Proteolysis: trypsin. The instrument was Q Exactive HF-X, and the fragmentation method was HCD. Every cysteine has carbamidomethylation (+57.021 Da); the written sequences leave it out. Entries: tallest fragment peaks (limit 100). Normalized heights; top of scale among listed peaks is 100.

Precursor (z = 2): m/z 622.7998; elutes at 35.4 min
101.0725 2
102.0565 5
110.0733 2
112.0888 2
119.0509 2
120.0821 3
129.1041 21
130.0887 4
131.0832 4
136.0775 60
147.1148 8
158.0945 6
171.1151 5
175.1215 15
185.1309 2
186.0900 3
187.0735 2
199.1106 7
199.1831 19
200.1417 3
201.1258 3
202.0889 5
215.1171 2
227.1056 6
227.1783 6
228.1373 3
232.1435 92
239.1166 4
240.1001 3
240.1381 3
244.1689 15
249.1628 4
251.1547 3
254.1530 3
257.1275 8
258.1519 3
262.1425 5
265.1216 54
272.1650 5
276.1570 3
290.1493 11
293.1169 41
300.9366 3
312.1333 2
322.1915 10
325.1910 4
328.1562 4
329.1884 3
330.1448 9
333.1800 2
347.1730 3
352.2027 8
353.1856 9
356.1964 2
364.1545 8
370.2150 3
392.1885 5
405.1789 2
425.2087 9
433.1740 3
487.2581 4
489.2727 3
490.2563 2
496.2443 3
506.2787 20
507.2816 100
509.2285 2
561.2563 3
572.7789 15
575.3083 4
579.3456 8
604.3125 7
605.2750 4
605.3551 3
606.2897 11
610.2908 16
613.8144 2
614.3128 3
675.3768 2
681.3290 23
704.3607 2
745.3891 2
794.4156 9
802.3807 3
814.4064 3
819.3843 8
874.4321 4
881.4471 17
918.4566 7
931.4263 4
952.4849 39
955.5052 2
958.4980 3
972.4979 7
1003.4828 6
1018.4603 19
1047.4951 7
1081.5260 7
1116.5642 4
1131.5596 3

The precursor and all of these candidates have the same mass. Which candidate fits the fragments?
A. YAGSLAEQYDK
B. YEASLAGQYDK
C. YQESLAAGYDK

B, that is, YEASLAGQYDK. b and y ion matches: 4 for A, 11 for B and 4 for C.

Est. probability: 99%
Peak assignments:
mz,ion
101.0725,immonium Q
102.0565,immonium E
129.1041,y1-H2O+
130.0887,y1-NH3+
136.0775,immonium Y
147.1148,y1+
254.1530,int. ASL-H2O
257.1275,int. AGQ
262.1425,y2+
265.1216,a2+
272.1650,int. ASL
293.1169,b2+
329.1884,int. SLAG
364.1545,b3+
370.2150,int. LAGQ
425.2087,y3+
433.1740,b4-H2O+
610.2908,y5+
681.3290,y6+
794.4156,y7+
802.3807,b8-H2O+
881.4471,y8+
952.4849,y9+
1081.5260,y10+
Likely interfering peptide: TPEVDDEALEK (2+), giving b2+ 199.1106, y2+ 276.1570, b3+ 328.1562, y7+ 819.3843, y8+ 918.4566, y9+ 1047.4951